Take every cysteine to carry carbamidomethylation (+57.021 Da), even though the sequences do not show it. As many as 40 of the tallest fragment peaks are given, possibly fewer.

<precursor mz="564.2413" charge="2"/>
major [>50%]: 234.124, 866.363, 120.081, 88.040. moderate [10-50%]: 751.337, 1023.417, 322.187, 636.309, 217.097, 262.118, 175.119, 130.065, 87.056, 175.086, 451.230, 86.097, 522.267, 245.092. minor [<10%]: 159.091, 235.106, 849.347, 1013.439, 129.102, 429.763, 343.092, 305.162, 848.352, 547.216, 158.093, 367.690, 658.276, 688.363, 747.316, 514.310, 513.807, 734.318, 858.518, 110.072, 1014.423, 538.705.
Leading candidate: NFDDNAEFR [firm]
Mods: none
Molecular formula: C48H66N14O18
Monoisotopic mass: 1126.4680 Da
Mass error: +0.1 ppm
Explained intensity: 72%
Backbone bonds with an ion: 8 of 8
Protein: Succinate--CoA ligase [GDP-forming] subunit beta, mitochondrial (SUCLG2, Q96I99)
Location: 261-269
Observed mass: 1126.468 Da
Peak assignments: {"y1": 175.119, "y2": 322.187, "y3": 451.230, "y4": 522.267, "y5": 636.309, "y6": 751.337, "y7": 866.363, "y8": 1013.439, "b2": 262.118, "y1-NH3": 158.093, "y2-NH3": 305.162, "y7-H2O": 848.352, "b2-NH3": 245.092, "a1": 87.056, "a2": 234.124, "imm. D": 88.040, "imm. F": 120.081}

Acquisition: Sample organism: Homo sapiens. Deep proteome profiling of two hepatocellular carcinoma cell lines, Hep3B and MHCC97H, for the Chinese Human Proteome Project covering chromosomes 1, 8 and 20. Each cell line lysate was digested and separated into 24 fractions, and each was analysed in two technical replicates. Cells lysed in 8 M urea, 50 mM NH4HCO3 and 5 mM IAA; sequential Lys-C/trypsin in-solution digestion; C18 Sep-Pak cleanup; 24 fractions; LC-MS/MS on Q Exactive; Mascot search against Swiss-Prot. Sample conditions: run type: fraction series; strain: MHCC97H; material: cells; health: hepatocellular carcinoma; method: Q Exactive, data-dependent LC-MS/MS; fraction: fraction 15. Fragmented by HCD.